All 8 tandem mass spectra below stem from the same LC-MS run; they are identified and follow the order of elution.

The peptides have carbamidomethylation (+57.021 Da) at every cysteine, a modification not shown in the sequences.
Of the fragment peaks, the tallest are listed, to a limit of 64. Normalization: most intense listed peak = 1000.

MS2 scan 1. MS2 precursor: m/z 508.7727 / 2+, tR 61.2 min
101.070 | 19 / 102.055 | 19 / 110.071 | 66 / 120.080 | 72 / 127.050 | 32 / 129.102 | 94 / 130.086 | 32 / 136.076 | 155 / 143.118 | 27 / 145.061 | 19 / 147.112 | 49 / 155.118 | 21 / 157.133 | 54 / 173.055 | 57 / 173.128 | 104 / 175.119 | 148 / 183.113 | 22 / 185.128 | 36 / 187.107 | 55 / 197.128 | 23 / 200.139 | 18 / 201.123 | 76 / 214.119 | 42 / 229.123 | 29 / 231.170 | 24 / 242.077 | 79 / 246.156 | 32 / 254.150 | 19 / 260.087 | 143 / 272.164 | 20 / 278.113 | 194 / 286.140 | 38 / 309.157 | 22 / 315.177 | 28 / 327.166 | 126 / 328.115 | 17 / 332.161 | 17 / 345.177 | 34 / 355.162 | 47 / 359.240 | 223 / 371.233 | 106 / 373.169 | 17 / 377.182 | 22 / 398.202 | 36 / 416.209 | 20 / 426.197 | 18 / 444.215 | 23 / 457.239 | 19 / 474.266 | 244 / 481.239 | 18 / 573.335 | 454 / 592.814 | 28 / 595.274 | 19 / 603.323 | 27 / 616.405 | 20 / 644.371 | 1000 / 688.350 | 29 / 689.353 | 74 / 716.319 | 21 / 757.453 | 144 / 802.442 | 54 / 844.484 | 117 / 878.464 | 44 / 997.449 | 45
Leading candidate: GDSLAVDIAR, 99%
Elemental formula: C42H73N13O16
Bond coverage: 8 of 9
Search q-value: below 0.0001
Protein match: ODAD1 central coiled coil region domain-containing protein (g.30905, A0A1B6F7H8)
Precursor neutral mass: 1015.531 Da
Residues whose order the peaks leave open: G1-D2
Annotated peaks: [(145.061, "a2"), (157.133, "internal LA-CO"), (173.055, "b2"), (173.128, "internal SL-CO"), (175.119, "y1"), (183.113, "internal SL-H2O"), (185.128, "internal LA"), (201.123, "internal SL"), (242.077, "b3-H2O"), (246.156, "y2"), (260.087, "b3"), (286.140, "internal AVD"), (345.177, "a4"), (355.162, "b4-H2O"), (359.240, "y3"), (373.169, "b4"), (426.197, "b5-H2O"), (457.239, "y4-NH3"), (474.266, "y4"), (573.335, "y5"), (644.371, "y6"), (757.453, "y7"), (844.484, "y8")]

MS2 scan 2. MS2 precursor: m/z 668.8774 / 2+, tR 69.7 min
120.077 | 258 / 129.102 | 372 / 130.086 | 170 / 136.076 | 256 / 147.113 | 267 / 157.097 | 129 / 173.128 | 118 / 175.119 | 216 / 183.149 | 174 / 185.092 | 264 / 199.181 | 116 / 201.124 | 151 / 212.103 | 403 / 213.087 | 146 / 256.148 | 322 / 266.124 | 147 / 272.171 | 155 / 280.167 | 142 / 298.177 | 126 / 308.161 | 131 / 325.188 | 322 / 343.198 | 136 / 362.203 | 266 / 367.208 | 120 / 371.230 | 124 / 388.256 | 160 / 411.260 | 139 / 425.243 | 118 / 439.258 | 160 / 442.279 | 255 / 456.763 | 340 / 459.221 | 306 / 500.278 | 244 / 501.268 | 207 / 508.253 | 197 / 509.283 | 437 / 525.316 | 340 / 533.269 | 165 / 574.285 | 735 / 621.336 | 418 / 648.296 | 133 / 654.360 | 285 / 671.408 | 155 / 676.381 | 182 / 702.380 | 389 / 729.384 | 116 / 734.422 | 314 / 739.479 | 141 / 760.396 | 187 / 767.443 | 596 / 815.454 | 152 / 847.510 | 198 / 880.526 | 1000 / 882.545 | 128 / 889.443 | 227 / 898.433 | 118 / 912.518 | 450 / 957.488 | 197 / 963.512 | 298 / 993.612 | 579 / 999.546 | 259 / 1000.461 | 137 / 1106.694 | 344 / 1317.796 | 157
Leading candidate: [Gln->pyro-Glu]-QIISPIKPDTGGK, 99%
Elemental formula: C60H101N15O19
Bond coverage: 6 of 12
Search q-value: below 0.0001
Protein match: Dynein heavy chain tail domain-containing protein (g.7483, A0A1B6F4I7)
Precursor neutral mass: 1335.740 Da
Residues whose order the peaks leave open: Q1-I3, P5-I6, P8-D9, T10-G12
Annotated peaks: [(129.102, "y1-H2O"), (130.086, "y1-NH3"), (147.113, "y1"), (280.167, "internal ISP-H2O"), (298.177, "internal ISP"), (362.203, "y4"), (411.260, "internal IISP"), (425.243, "b4"), (456.763, "y9++"), (459.221, "y5-H2O"), (500.278, "y10++"), (574.285, "y6"), (702.380, "y7"), (912.518, "y9"), (999.546, "y10")]
Apparently also in the isolation window: QTIILLEHQLK, 2+, precursor 668.40. Ions: b3 343.198, y3 388.256, y4 525.316, y5 654.360, y6 767.443, y7 880.526, y8 993.612, y9 1106.694

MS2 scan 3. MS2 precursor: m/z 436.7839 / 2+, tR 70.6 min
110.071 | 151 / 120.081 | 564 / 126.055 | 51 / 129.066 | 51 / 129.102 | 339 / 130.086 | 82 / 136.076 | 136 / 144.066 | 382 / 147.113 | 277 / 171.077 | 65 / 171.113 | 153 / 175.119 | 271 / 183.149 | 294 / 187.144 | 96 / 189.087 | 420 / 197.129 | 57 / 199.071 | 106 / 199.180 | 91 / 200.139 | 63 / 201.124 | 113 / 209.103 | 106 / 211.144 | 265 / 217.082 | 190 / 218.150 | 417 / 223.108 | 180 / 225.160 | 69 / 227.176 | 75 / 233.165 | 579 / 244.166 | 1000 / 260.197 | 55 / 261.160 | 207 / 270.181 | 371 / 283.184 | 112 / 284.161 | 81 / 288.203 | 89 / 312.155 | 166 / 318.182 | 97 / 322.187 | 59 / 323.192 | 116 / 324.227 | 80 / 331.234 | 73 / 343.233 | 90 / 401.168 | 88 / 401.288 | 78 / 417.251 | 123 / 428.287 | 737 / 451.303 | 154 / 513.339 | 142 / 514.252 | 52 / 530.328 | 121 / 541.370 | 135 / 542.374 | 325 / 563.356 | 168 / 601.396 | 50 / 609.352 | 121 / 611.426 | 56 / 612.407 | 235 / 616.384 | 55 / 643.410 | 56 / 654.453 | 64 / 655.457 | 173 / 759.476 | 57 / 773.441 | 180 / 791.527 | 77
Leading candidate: LFVAVVPK, 99%
Elemental formula: C44H73N9O9
Bond coverage: 6 of 7
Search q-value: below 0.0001
Protein match: S-methyl-5'-thioadenosine phosphorylase (g.26761, A0A1B6GNE0)
Precursor neutral mass: 871.553 Da
Residues whose order the peaks leave open: A4-V5
Annotated peaks: [(120.081, "immonium F"), (129.102, "y1-H2O"), (130.086, "y1-NH3"), (147.113, "y1"), (233.165, "a2"), (244.166, "y2"), (261.160, "b2"), (270.181, "internal VAV"), (318.182, "internal FVA"), (343.233, "y3"), (417.251, "internal FVAV"), (513.339, "y5"), (530.328, "b5"), (612.407, "y6"), (759.476, "y7")]
Apparently also in the isolation window: DTLLPIAK, 2+, precursor 435.77. Ions: b2 217.082, y2 218.150, y3 331.234, y4 428.287, y5 541.370, y6 654.453

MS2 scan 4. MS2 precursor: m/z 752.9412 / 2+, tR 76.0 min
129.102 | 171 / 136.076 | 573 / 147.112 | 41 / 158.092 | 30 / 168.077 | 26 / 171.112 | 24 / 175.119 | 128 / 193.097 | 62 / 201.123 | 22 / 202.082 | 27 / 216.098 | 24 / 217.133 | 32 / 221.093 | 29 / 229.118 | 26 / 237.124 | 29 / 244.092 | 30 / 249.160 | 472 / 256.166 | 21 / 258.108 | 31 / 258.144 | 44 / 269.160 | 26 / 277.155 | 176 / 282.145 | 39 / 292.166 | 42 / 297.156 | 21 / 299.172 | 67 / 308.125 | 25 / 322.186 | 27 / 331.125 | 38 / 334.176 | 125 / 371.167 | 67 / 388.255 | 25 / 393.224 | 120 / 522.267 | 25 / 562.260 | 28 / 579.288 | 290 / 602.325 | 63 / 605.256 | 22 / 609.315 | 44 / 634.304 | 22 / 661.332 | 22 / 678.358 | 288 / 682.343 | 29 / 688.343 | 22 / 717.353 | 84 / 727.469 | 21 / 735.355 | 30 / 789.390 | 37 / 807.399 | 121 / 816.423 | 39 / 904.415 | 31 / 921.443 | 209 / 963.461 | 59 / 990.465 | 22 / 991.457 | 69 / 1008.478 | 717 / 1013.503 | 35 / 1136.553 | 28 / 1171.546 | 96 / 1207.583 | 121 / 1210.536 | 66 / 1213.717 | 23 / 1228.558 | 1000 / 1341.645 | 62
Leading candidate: YKVESQLVAVLQK, 90%
Elemental formula: C69H117N17O20
Bond coverage: 3 of 12
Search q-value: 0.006
Precursor neutral mass: 1503.868 Da
Residues whose order the peaks leave open: Y1-K2, V3-V10, L11-Q12
Annotated peaks: [(129.102, "y1-H2O"), (136.076, "immonium Y"), (147.112, "y1"), (258.144, "y2-NH3"), (292.166, "b2"), (388.255, "y3"), (717.353, "b6-H2O"), (1213.717, "y11")]
Apparently also in the isolation window: YLGYSNEVGEAFR, 2+, precursor 752.86. Ions: y1 175.119, b2 277.155, y2 322.186, b3 334.176, y3 393.224, y4 522.267, y5 579.288, y6 678.358, y7 807.399, y8 921.443, y9 1008.478, y10 1171.546, y11 1228.558, y12 1341.645

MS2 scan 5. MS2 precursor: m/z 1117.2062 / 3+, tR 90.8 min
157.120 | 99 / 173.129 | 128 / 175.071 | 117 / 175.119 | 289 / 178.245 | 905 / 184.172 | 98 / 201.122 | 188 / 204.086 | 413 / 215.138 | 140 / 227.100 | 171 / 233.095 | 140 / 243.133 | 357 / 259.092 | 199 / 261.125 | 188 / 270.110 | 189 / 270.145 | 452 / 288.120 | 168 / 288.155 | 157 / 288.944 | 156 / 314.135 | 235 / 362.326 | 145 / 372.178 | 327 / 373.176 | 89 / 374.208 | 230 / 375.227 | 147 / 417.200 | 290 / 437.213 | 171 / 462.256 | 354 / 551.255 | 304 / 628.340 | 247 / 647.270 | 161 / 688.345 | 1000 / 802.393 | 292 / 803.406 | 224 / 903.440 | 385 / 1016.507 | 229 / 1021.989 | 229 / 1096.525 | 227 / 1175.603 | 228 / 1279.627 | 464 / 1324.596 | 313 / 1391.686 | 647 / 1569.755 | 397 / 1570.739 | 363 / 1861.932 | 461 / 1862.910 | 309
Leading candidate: SSLEEFTGETMFKPYIKDETITNPESVEK, 90%
Elemental formula: C148H229N33O53S
Bond coverage: 10 of 28
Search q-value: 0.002
Precursor neutral mass: 3348.597 Da
Residues whose order the peaks leave open: E5-K13, P14-T20, P24-E25, V27-K29
Annotated peaks: [(175.071, "b2"), (270.110, "internal TGE-H2O"), (270.145, "b3-H2O"), (288.120, "internal TGE"), (288.155, "b3"), (314.135, "internal PES"), (372.178, "internal LEE"), (374.208, "internal PYI"), (375.227, "y3"), (417.200, "b4"), (462.256, "y4"), (688.345, "y6"), (802.393, "y7"), (903.440, "y8"), (1016.507, "y9"), (1862.910, "y16")]

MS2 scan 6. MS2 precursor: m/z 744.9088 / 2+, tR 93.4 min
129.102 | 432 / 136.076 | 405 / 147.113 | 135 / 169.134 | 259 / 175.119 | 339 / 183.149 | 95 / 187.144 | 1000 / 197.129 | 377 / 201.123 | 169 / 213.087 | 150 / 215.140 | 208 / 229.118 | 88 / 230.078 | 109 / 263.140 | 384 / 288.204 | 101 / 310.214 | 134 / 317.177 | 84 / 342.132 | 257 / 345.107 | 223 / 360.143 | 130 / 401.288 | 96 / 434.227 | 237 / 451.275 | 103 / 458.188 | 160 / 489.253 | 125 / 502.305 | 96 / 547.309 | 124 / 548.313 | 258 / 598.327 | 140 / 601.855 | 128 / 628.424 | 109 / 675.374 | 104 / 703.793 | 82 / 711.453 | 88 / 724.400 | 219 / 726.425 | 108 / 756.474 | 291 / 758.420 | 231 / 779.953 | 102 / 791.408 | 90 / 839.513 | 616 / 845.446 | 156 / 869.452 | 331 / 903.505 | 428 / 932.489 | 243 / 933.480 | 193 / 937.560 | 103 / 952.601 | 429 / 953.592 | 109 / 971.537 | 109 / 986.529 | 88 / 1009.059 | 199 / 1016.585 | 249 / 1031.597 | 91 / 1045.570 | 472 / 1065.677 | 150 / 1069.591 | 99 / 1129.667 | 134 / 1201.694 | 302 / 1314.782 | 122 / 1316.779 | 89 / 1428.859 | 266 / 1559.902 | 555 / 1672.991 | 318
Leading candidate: ETELIM[Oxidation]QQVLLR, 99%
Elemental formula: C64H113N17O21S
Bond coverage: 8 of 11
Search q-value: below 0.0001
Protein match: Uncharacterized protein (g.34836, A0A1B6EXP5)
Precursor neutral mass: 1487.803 Da
Residues whose order the peaks leave open: E1-E3, Q8-V9
Annotated peaks: [(175.119, "y1"), (213.087, "b2-H2O"), (288.204, "y2"), (342.132, "b3-H2O"), (360.143, "b3"), (401.288, "y3"), (628.424, "y5"), (756.474, "y6"), (839.513, "y7-CH4SO"), (903.505, "y7"), (952.601, "y8-CH4SO"), (1016.585, "y8"), (1065.677, "y9-CH4SO"), (1129.667, "y9")]

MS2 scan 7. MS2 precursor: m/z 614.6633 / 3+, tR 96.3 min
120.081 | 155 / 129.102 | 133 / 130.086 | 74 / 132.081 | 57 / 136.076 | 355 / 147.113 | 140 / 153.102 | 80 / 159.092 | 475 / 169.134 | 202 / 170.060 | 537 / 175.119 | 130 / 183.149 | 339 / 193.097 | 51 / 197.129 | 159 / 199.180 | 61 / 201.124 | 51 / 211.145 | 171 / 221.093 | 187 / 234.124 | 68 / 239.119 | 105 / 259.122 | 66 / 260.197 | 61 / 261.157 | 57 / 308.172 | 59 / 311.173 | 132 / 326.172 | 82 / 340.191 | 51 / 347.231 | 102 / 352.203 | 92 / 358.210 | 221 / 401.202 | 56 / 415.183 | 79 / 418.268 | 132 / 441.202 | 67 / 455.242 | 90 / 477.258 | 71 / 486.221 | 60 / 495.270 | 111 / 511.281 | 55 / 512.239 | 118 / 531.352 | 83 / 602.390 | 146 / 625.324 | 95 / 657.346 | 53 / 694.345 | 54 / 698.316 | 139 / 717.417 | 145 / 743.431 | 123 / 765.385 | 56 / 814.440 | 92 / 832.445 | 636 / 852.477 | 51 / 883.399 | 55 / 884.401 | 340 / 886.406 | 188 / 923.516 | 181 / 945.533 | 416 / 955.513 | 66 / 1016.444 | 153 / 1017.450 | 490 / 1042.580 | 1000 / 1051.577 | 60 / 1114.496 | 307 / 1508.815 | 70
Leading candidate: YGLPVNFQAMLLHPNK, 99%
Elemental formula: C86H132N22O21S
Bond coverage: 9 of 15
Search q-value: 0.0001
Protein match: V-type proton ATPase subunit C (g.38408, A0A1B6EYU4)
Precursor neutral mass: 1840.968 Da
Residues whose order the peaks leave open: Y1-G2, P4-F7, M10-L12
Annotated peaks: [(120.081, "immonium F"), (129.102, "y1-H2O"), (130.086, "y1-NH3"), (136.076, "immonium Y"), (147.113, "y1"), (193.097, "a2"), (221.093, "b2"), (261.157, "y2"), (358.210, "y3"), (477.258, "y4-H2O"), (495.270, "y4"), (852.477, "y7"), (923.516, "y8"), (1051.577, "y9"), (1508.815, "y13")]

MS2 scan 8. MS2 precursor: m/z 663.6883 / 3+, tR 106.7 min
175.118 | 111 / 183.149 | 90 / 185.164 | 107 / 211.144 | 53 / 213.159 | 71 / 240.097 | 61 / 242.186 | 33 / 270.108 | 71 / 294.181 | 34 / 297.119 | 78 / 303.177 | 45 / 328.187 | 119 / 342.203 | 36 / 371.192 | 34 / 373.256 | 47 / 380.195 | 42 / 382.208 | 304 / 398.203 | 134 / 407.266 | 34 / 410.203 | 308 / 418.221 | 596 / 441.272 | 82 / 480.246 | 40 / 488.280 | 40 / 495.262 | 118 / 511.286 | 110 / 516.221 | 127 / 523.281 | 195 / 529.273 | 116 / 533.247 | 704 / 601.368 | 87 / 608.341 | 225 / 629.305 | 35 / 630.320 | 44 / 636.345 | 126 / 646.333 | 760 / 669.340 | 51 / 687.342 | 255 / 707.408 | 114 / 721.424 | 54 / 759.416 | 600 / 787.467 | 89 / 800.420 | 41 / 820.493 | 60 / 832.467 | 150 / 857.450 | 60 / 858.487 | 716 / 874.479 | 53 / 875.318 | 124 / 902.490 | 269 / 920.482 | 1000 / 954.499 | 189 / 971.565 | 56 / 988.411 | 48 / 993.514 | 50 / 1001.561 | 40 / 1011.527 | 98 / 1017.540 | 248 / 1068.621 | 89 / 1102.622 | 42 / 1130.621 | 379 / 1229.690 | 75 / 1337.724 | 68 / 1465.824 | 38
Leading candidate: LNLM[Oxidation]DIVEVNPVLGYQR, 90%
Elemental formula: C88H145N23O27S
Bond coverage: 4 of 16
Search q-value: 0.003
Protein match: Arginase (g.10894, A0A1B6F130)
Precursor neutral mass: 1988.043 Da
Residues whose order the peaks leave open: L1-N10, P11-V12, L13-Y15
Annotated peaks: [(175.118, "y1"), (303.177, "y2"), (636.345, "y5"), (832.467, "y7")]
Apparently also in the isolation window: IVDLLVDPLGPGLGTPEQR, 3+, precursor 663.71. Ions: b2 213.159, b3 328.187, b4 441.272, y4 529.273, y5 630.320, y6 687.342, y8 857.450, y9 954.499, y10 1011.527

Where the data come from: The sample: organism: Cuerna striata; material: spermatostyles (pooled from several males); extract: SDS-PAGE gel slice, in-gel tryptic digest; fraction: gel slice 2. Digestion enzyme: trypsin. Recorded on Orbitrap Fusion Lumos.